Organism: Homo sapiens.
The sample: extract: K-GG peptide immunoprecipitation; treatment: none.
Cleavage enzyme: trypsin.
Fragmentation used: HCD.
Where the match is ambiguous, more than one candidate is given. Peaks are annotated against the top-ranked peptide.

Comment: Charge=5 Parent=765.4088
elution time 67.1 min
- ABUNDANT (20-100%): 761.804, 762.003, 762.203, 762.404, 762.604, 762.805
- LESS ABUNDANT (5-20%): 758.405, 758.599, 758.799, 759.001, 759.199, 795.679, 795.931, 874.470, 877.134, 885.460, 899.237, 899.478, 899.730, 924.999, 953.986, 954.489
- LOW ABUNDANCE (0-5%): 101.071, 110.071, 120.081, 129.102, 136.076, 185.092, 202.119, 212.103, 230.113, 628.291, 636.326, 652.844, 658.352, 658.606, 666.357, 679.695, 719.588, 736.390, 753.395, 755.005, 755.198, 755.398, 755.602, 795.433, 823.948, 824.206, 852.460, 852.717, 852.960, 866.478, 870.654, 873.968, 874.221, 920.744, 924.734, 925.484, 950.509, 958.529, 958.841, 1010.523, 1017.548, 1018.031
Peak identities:
- 666.357: y5
- 866.478: y7
- 885.460: y14++
- 953.986: y15++
- 636.326: y15+++
- 1010.523: y16++
- 877.134: y22+++
- 719.588: y31^5
- 230.113: b2
- 762.404: y6-NH3
- 212.103: b2-H2O
- 628.291: b6-NH3
- 950.509: b18-NH3++
- 101.071: a1
- 202.119: a2
- 761.804: parent-H2O^5
- 762.003: parent-NH3^5
- 110.071: H immonium
- 136.076: Y immonium
- 762.203: parent-NH3^5 isotope
- 954.489: y15++ isotope
Interpretation: QTTSNLGHLNKPSIQALIHGLNRHYYSITINYR
Estimated probability: 60%
Measured neutral mass: 3822.008 Da